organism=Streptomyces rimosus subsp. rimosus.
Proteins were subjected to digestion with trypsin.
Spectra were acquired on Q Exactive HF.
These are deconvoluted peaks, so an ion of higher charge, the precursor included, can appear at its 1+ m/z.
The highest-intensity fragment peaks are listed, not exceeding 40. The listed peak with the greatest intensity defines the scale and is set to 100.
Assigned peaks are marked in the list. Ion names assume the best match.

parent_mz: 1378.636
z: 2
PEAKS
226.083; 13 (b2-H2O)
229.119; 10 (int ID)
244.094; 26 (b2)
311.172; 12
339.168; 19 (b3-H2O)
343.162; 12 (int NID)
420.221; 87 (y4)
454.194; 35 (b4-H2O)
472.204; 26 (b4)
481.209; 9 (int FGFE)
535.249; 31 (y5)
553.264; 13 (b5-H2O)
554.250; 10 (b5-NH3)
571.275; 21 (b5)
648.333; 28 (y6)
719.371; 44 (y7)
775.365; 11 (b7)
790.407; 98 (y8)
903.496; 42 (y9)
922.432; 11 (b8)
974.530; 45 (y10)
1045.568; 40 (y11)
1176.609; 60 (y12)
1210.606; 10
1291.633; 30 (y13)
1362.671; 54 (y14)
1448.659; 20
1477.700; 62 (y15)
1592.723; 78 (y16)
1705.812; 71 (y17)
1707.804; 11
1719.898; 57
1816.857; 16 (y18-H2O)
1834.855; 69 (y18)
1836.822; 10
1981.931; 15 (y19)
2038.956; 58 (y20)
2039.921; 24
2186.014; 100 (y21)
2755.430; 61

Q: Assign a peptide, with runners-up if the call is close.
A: ENIDVFGFELDDADMAAIAALDSGTR
Estimated confidence: 0.99
Other possibilities: nothing close

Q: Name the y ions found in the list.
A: y4, y5, y6, y7, y8, y9, y10, y11, y12, y13, y14, y15, y16, y17, y18, y19, y20 and y21.

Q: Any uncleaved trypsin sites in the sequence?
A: Zero missed sites.